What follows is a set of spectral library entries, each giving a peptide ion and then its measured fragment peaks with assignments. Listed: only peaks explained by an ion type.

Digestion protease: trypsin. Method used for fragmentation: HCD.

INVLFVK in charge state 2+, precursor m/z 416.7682
- 147.113  63 [y_1]
- 185.165  7 [VL-CO internal]
- 186.123  27 [NV-CO internal]
- 200.139  7 [a_2]
- 211.107  24 [b_2-NH3]
- 213.160  26 [VL internal]
- 214.119  41 [NV internal]
- 219.149  21 [FV-CO internal]
- 228.134  59 [b_2]
- 233.165  4 [LF-CO internal]
- 246.181  62 [y_2]
- 247.144  6 [FV internal]
- 261.159  35 [LF internal]
- 299.208  7 [a_3]
- 310.176  19 [b_3-NH3]
- 327.202  67 [b_3]
- 360.227  27 [y_6++]
- 393.250  74 [y_3]
- 474.273  35 [NVLF internal]
- 506.334  60 [y_4]
- 605.400  56 [y_5]
- 702.417  30 [y_6-NH3]
- 719.445  100 [y_6]
P(correct): 99%

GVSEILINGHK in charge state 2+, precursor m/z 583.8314
- 147.112  21 [y_1]
- 157.097  45 [b_2]
- 189.087  10 [SE-CO internal]
- 217.082  53 [SE internal]
- 226.118  14 [b_3-H2O]
- 244.129  9 [b_3]
- 266.162  7 [y_2-H2O]
- 284.171  13 [y_2]
- 330.164  12 [SEI internal]
- 341.192  10 [y_3]
- 355.162  23 [b_4-H2O]
- 373.171  8 [b_4]
- 437.226  8 [y_4-H2O]
- 443.253  6 [SEIL internal]
- 455.234  41 [y_4]
- 568.318  79 [y_5]
- 581.333  7 [b_6-H2O]
- 681.404  100 [y_6]
- 794.488  55 [y_7]
- 923.529  12 [y_8]
- 992.544  10 [y_9-H2O]
- 1010.560  55 [y_9]
P(correct): 99%